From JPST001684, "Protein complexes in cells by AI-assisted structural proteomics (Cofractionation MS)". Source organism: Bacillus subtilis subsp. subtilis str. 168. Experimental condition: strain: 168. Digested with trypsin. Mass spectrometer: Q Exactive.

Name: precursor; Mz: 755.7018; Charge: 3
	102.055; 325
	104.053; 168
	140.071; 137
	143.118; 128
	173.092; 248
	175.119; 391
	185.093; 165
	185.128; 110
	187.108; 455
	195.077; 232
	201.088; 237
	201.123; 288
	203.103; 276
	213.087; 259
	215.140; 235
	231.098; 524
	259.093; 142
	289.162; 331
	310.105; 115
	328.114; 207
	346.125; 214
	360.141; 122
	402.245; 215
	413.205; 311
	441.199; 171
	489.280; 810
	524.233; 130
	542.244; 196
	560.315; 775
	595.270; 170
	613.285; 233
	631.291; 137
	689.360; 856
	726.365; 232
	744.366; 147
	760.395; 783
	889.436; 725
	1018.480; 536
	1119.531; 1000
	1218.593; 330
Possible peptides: {"ETDITALMTAVTEEAEASLNR": "99%"}
PTMs: none; Monoisotopic mass: 2264.0842 Da; Mass error: -0.3 ppm; Bonds covered: 14 of 20; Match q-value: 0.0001; Source protein: Protein YloV (yloV, O34751); Residues: 151-171; Taxon: Bacillus subtilis; Observed mass: 2264.084 Da; Order not fixed by the main ion series: E1-T2, I4-A6, L7-A10
Ions assigned: a1 102.055, M immonium 104.053, internal TA 173.092, y1 175.119, internal AL 185.128, internal EA 201.088, internal VT 201.123, a2 203.103, b2-H2O 213.087, internal IT 215.140, b2 231.098, internal EE 259.093, y2 289.162, b3-H2O 328.114, b3 346.125, internal TEE 360.141, y3 402.245, b4-H2O 441.199, y4 489.280, b5-H2O 542.244, y5 560.315, b6-H2O 613.285, b6 631.291, y6 689.360, b7-H2O 726.365, y7 760.395, y8 889.436, y9 1018.480, y10 1119.531, y11 1218.593